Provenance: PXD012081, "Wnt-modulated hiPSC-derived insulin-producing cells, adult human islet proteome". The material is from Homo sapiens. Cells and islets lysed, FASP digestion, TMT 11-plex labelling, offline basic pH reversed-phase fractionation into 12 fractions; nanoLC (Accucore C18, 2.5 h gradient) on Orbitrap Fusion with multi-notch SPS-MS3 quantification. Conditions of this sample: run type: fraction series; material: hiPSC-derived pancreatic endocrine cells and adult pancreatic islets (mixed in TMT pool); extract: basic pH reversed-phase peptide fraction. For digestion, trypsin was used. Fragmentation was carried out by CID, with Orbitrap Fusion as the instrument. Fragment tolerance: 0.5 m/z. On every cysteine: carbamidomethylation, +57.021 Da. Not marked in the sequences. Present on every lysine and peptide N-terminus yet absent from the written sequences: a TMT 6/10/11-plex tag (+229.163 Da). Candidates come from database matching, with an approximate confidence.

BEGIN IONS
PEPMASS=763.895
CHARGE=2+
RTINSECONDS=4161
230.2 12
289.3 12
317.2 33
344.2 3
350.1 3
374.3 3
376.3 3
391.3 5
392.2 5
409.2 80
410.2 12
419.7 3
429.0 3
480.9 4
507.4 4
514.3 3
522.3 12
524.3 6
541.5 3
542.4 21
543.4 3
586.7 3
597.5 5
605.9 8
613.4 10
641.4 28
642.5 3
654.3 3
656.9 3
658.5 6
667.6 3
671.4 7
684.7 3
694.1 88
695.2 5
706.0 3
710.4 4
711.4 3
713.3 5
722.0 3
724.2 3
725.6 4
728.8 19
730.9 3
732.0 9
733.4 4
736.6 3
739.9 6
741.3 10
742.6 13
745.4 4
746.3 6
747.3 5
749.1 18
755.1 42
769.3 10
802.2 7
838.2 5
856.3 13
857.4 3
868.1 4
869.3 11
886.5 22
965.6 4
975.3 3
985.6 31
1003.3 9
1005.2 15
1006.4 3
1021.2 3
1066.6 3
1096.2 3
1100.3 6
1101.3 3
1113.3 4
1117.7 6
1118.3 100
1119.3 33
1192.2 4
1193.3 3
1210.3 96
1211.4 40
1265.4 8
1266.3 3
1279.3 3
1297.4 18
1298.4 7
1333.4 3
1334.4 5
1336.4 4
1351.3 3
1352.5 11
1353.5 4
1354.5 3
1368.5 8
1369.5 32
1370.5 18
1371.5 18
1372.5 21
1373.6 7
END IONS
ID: SPQVQSFDFSR
Confidence in the match: near certain, 99%
Also possible: none close
Molecular formula: C65[13C]4H104N17[15N]O21; Calculated monoisotopic mass: 1525.7728 Da; Matched intensity: 28%; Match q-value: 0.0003; Protein: Laminin subunit alpha-1 (LAMA1, P25391); Residues: 3048-3058; Protein's organism: Homo sapiens; Measured neutral mass: 1525.775 Da; Residues whose order the peaks leave open: P2-Q3, Q5-S6, F7-D8, F9-R11
Explained peaks: y3 (409.2), y5 (671.4), y7 (886.5), y8 (985.6), y10^2+ (605.9), b1 (317.2), b3 (542.4), b4 (641.4), y3-H2O (391.3), y5-NH3 (654.3), y6-NH3 (741.3), a1 (289.3), a3 (514.3), a4 (613.4), parent-H2O^2+ (755.1), y3 isotope (410.2), b3 isotope (543.4), b4 isotope (642.5)